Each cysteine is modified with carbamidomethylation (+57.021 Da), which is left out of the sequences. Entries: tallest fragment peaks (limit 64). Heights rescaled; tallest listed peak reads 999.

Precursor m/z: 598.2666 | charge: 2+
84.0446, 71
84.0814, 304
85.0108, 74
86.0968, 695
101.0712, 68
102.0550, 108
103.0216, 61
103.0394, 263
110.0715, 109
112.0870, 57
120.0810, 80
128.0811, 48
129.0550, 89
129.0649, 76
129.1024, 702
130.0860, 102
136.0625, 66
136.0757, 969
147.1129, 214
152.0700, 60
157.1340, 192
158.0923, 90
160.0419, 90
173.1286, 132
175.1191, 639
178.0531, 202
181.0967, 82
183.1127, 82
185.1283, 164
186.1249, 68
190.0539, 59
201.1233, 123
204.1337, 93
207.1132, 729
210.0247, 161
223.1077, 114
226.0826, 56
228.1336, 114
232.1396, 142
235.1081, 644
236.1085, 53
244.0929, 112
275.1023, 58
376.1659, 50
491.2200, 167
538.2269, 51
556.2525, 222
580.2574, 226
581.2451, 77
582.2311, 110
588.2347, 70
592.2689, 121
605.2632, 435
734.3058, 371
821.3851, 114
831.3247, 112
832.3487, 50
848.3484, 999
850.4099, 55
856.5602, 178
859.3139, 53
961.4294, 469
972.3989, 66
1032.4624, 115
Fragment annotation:
175.1191 y1 +R
491.2200 y4 +SND
605.2632 y5 +N
734.3058 y6 +E
848.3484 y7 +N
961.4294 y8 +L
1032.4624 y9 +A
235.1081 b2 +YA
158.0923 y1-NH3
588.2347 y5-NH3
831.3247 y7-NH3
207.1132 a2
157.1340 internal-AL-CO
185.1283 internal-AL
226.0826 internal-NE-H2O
228.1336 internal-LN
244.0929 internal-NE
84.0446 imm E-H2O
86.0968 imm L/I
102.0550 imm E
112.0870 imm R-NH3
136.0757 imm Y
ID: YALNENSNDR
Estimated confidence: probable
Other contenders: none
Modified residues: none
Calculated mass: 1194.5265 Da
Precursor error: -6.6 ppm
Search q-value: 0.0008
Protein match: Histone chaperone RTT106 (RTT106, P40161)
Location: 37-46

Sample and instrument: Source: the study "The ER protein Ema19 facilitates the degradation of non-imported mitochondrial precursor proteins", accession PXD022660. The study covers Chlamydomonas reinhardtii and Saccharomyces cerevisiae. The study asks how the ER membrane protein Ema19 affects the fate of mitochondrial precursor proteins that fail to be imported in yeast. Sample conditions: material: cell lysate; medium: full medium with 2% glucose; extract: GFP-Trap co-immunoprecipitation, on-bead tryptic digest. For digestion, trypsin was used. MS used: Q Exactive HF. Processing: isotope clusters collapsed and converted to charge 1; other peaks left as measured.